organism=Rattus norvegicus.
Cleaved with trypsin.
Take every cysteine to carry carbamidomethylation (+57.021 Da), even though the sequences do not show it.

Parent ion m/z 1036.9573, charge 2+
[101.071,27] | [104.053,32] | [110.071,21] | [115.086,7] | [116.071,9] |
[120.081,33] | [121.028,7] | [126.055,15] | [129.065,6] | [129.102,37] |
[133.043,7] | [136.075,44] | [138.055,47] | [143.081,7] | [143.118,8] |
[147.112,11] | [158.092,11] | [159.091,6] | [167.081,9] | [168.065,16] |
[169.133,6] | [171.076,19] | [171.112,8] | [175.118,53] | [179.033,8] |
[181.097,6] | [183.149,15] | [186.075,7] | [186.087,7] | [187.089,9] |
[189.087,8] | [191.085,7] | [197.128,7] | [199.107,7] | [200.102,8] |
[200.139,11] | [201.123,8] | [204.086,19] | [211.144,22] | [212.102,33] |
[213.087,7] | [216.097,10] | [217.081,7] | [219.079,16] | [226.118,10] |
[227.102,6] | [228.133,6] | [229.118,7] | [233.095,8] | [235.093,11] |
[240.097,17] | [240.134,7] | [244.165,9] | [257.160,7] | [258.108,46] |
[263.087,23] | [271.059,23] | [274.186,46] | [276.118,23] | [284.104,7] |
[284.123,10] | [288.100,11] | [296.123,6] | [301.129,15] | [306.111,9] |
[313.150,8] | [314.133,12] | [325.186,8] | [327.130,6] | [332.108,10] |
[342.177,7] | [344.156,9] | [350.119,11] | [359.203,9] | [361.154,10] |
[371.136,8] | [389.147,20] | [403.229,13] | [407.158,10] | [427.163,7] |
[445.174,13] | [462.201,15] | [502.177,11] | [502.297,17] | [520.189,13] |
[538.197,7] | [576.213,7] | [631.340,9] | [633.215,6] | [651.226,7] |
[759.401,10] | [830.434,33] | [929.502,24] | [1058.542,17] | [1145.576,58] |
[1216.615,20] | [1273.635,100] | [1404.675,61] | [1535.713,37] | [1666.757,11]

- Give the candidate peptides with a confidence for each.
  TSSMMMMGASEVAQEVEVR - 0.99

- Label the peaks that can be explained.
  {"1273.635": "y12", "1404.675": "y13", "1145.576": "y10", "175.118": "y1", "258.108": "b3-H2O", "274.186": "y2", "1535.713": "y14", "830.434": "y7", "104.053": "M immonium", "101.071": "Q immonium", "929.502": "y8", "263.087": "int. MM", "276.118": "b3", "1216.615": "y11", "389.147": "b4-H2O", "171.076": "b2-H2O", "1058.542": "y9", "502.297": "y4", "219.079": "int. SM", "520.189": "b5-H2O", "403.229": "y3", "288.100": "int. SSM-H2O", "235.093": "int. MM-CO", "1666.757": "y15", "350.119": "int. SMM", "158.092": "y1-NH3", "216.097": "int. GAS", "407.158": "b4", "759.401": "y6", "332.108": "int. SMM-H2O", "306.111": "int. SSM", "631.340": "y5", "189.087": "b2", "171.112": "int. VA", "200.102": "int. AQ", "201.123": "int. EV-CO", "143.118": "int. VA-CO", "257.160": "y2-NH3", "217.081": "int. SE", "191.085": "int. SM-CO", "651.226": "b6-H2O", "538.197": "b5", "229.118": "int. EV", "129.065": "int. GA"}

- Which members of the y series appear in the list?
  y1, y2, y3, y4, y5, y6, y7, y8, y9, y10, y11, y12, y13, y14 and y15.

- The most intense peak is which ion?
  The signal at m/z 1273.635 corresponds to y12, namely the last 12 residues (GASEVAQEVEVR), charge 1+.